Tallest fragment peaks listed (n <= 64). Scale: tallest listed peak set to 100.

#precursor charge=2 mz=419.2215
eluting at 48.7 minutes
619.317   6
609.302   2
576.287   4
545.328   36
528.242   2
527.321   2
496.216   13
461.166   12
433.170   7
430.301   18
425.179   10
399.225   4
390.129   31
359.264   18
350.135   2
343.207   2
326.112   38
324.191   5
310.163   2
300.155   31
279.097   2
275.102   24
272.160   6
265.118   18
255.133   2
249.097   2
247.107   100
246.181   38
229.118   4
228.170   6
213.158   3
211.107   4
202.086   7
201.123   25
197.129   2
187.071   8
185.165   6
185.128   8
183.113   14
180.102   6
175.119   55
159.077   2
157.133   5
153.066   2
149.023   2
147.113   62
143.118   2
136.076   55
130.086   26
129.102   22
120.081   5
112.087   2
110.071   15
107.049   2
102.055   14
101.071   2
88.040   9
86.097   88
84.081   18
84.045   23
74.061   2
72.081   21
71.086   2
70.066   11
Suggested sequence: EYDALVK (very strong)
Mods: none
Precursor mass error: +0.6 ppm
Share of listed intensity explained: 63%
Cleavages seen: 5 of 6
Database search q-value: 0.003
From protein: Unconventional myosin-VI (Myo6, Q64331)
Species: Mus musculus
Measured neutral mass: 836.428 Da
Labelled peaks: y1+ = 147.113, y2+ = 246.181, y3+ = 359.264, y4+ = 430.301, y5+ = 545.328, y1-H2O+ = 129.102, y1-NH3+ = 130.086, y2-H2O+ = 228.170, y5-H2O+ = 527.321, b2-H2O+ = 275.102, b3-H2O+ = 390.129, b4-H2O+ = 461.166, a1+ = 102.055, a2+ = 265.118, internal-AL-CO = 157.133, internal-DA-CO = 159.077, internal-AL = 185.128, internal-LV-CO = 185.165, internal-DA = 187.071, internal-LV = 213.158, internal-YD = 279.097, internal-DAL = 300.155, internal-YDA = 350.135, internal-DALV = 399.225, immonium V = 72.081, immonium E-H2O = 84.045, immonium K-NH3 = 84.081, immonium L/I = 86.097, immonium D = 88.040, immonium Y = 136.076

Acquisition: The sample was prepared from Mus musculus. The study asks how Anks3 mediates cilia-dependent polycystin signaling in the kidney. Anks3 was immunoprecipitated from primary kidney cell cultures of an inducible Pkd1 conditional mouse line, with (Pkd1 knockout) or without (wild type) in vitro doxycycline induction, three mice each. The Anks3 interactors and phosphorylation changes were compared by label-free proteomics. Sample details: strain: Pkd1 flox/flox; Pax8rtTA; TetOCre; material: primary kidney cell culture; extract: anti-Anks3 immunoprecipitate, 75 kDa gel band. Digestion enzyme: trypsin. The data come from Q Exactive Plus.